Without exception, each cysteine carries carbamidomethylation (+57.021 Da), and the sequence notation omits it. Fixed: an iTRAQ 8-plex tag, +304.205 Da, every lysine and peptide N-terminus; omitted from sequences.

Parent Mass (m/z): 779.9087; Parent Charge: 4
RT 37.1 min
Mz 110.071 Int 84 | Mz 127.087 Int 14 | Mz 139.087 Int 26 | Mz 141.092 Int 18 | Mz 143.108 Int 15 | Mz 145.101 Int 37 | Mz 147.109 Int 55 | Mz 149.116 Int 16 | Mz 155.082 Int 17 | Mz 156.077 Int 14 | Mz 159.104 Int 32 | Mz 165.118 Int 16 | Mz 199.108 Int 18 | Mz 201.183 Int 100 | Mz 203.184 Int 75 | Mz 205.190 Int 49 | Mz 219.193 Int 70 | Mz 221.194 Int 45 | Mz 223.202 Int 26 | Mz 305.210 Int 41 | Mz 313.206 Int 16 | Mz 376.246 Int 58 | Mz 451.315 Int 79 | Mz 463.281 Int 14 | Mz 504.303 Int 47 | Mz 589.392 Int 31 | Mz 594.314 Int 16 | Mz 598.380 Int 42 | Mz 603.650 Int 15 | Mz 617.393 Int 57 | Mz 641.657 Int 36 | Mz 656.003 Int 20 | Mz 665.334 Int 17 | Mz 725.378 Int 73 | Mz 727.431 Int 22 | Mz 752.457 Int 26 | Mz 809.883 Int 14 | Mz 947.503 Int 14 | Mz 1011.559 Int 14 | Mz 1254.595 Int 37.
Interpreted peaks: 110.071 is imm(H) | 305.210 is tag ion | 376.246 is b1 | 451.315 is y1 | 463.281 is b2 | 598.380 is y2 | 603.650 is b10+++ | 641.657 is b12+++ | 665.334 is b13+++ | 725.378 is b4 | 727.431 is y3
Match: ASFN[+0.9840]HFDKDHGGALGPEEFK
Reliability: highly likely
Theoretical neutral mass: 3115.6131 Da | Error: -2.4 ppm | Explained intensity: 34% | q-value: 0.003 | Neutral mass: 3115.606 Da

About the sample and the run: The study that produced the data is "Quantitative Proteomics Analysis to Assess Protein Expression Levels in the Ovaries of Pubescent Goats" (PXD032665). Sample from Capra hircus. Recorded for this sample: strain: Anhui white goat; material: ovary; itraq mix: prepubertal and pubertal ovaries. Enzymatic digestion was performed using trypsin. The mass spectrometer used for acquisition was Q Exactive HF.